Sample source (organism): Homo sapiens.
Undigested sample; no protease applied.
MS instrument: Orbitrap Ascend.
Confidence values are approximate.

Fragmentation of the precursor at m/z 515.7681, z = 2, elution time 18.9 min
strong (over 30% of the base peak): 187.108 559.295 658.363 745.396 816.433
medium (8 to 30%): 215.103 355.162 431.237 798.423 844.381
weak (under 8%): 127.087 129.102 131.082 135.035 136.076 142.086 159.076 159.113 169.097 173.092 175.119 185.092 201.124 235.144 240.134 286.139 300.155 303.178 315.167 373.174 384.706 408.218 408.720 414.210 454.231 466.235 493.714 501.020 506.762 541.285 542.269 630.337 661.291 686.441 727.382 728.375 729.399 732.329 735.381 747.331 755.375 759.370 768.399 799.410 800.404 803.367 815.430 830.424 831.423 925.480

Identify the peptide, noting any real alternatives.
1. DVASVQQQR	99%

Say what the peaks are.
816.433 -> y_7, 187.108 -> a_2, 745.396 -> y_6, 559.295 -> y_4, 658.363 -> y_5, 215.103 -> b_2, 431.237 -> y_3, 798.423 -> y_7-H2O, 355.162 -> b_4-H2O, 175.119 -> y_1, 286.139 -> b_3, 799.410 -> y_7-NH3, 408.720 -> y_7++, 542.269 -> y_4-NH3, 303.178 -> y_2, 541.285 -> y_4-H2O, 454.231 -> b_5-H2O, 373.174 -> b_4, 728.375 -> y_6-NH3, 506.762 -> parent-H2O++, 414.210 -> y_3-NH3, 131.082 -> internal-AS-CO, 727.382 -> y_6-H2O, 159.076 -> internal-AS, 315.167 -> internal-SVQ

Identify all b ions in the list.
b2, b3 and b4.